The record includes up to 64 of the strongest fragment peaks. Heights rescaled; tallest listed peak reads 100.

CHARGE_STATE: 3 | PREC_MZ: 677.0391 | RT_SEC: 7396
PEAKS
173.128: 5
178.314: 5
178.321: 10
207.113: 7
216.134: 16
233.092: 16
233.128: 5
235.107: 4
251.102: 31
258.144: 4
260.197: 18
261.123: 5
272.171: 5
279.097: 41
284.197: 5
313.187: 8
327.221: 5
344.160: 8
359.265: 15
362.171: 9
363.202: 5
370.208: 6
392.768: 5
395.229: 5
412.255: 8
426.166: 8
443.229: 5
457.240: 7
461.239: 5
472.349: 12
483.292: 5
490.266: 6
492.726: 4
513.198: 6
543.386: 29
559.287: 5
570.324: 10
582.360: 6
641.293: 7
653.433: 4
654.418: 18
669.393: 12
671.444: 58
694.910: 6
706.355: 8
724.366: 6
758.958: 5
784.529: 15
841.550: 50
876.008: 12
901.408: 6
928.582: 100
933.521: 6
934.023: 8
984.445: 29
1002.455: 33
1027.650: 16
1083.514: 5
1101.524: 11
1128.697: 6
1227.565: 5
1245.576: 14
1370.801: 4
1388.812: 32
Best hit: YDFSKPYTVSGIQALVLK (99%)
Mods: none
Chemical formula: C96H149N21O27
Cleavages seen: 15 of 17
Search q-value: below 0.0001
Residues whose order the peaks leave open: P6-Y7, L17-K18
Explained peaks:
928.582: y9
671.444: y6
841.550: y8
279.097: b2
1002.455: b8
1388.812: y13
251.102: a2
543.386: y5
984.445: b8-H2O
260.197: y2
654.418: y6-NH3
216.134: internal SK
1027.650: y10
784.529: y7
359.265: y3
1245.576: b11
876.008: y16++
472.349: y4
1101.524: b9
362.171: internal PYT
313.187: internal SKP
426.166: b3
344.160: internal PYT-H2O
412.255: internal QALV
934.023: y17++ isotope
641.293: b5
207.113: internal FS-CO
513.198: b4
1128.697: y11
490.266: internal KPYT
901.408: b7
370.208: internal GIQA
933.521: y17++
694.910: y13++
284.197: internal ALV
233.128: internal PY-CO
758.958: y14++
1083.514: b9-H2O
261.123: internal PY
461.239: internal PYTV
363.202: internal FSK
392.768: y7++
1227.565: b11-H2O
492.726: b8-H2O++
258.144: internal SGI
235.107: internal FS
1370.801: y13-H2O

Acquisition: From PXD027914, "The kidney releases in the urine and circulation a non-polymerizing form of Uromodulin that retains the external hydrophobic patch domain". Recorded for this sample: organism: Homo sapiens; method: Orbitrap Fusion Lumos, trypsin digest, EThcD. The peptides result from digestion with trypsin. Fragmentation by HCD.